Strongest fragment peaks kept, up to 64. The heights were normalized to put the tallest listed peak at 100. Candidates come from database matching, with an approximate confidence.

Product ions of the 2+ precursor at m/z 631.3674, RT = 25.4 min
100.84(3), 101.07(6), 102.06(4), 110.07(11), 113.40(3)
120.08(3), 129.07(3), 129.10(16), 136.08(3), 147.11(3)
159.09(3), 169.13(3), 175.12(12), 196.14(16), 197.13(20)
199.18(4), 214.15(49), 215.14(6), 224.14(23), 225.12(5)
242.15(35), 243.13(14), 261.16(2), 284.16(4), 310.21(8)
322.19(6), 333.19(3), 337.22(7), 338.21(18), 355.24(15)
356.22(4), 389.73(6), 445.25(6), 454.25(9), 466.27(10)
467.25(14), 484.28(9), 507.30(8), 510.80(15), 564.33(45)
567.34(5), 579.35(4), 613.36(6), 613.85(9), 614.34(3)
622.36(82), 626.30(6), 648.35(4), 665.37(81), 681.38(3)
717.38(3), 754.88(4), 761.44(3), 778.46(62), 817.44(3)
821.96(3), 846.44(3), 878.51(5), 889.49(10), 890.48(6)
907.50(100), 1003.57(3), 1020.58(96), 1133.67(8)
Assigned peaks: y1+ (175.12), y2+ (322.19), y4+ (507.30), y5+ (564.33), y6+ (665.37), y6++ (333.19), y7+ (778.46), y7++ (389.73), y8+ (907.50), y8++ (454.25), y9+ (1020.58), y9++ (510.80), y10+ (1133.67), y10++ (567.34), b2+ (242.15), b3+ (355.24), b4+ (484.28), y6-NH3+ (648.35), y8-H2O+ (889.49), y8-H2O++ (445.25), y9-NH3+ (1003.57), b2-H2O+ (224.14), b2-NH3+ (225.12), b3-H2O+ (337.22), b3-NH3+ (338.21), b4-H2O+ (466.27), b4-NH3+ (467.25), b5-H2O+ (579.35), b6-NH3+ (681.38), a1+ (101.07), a2+ (214.15), p-H2O++ (622.36), internal LT-H2O (197.13), internal LT (215.14), internal IE (243.13), internal LIE (356.22), immonium E (102.06), immonium F (120.08)
Candidates, best first:
1. QLIELTGGKFR (0.99)
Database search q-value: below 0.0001
From protein: Glycoside hydrolase family 57 (Amuc_1868, B2UN71)
Position in protein: 57-67
Order not shown by the fragments: G8-K9

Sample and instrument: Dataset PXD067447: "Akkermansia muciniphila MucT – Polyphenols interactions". The material is from Akkermansia muciniphila ATCC BAA-835. Sample conditions: strain: MucT (ATCC BAA-835); material: cells; medium: basal medium; treatment: vehicle control; time: 21 h. The protease here was trypsin. Setup: Orbitrap Exploris 480, HCD.